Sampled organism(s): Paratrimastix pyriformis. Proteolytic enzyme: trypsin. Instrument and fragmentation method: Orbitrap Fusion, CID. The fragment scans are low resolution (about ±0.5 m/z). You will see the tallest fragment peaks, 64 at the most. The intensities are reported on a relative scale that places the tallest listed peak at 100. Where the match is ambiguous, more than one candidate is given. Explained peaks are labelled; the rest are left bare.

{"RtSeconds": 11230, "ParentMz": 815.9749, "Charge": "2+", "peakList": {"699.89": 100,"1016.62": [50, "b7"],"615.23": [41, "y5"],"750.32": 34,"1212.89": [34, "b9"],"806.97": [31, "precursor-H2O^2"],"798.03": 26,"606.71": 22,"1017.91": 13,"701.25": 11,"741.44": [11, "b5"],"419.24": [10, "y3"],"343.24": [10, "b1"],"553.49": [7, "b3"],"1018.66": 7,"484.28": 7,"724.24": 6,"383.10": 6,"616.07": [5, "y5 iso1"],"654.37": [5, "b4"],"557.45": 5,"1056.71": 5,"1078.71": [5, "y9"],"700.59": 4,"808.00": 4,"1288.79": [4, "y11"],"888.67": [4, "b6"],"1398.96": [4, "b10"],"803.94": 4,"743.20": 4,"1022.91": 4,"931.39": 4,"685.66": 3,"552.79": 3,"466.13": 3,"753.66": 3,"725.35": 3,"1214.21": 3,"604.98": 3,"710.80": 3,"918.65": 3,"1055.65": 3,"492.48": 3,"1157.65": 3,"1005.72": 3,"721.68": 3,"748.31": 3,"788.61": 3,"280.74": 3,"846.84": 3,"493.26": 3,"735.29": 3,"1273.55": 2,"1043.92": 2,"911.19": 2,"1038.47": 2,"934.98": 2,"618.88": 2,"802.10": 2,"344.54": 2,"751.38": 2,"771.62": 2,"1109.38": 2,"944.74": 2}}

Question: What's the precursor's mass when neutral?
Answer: It comes to 1629.935 Da, via (m/z − 1.00728) × 2.

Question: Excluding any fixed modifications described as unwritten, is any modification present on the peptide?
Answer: Yes, this peptide has a TMT 6/10/11-plex tag on the N-terminus.

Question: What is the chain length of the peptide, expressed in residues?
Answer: Number of residues: 12.

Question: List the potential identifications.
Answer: [TMT6plex]-LPLTSFQPVWTL (confidence 99%)

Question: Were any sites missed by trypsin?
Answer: No missed sites.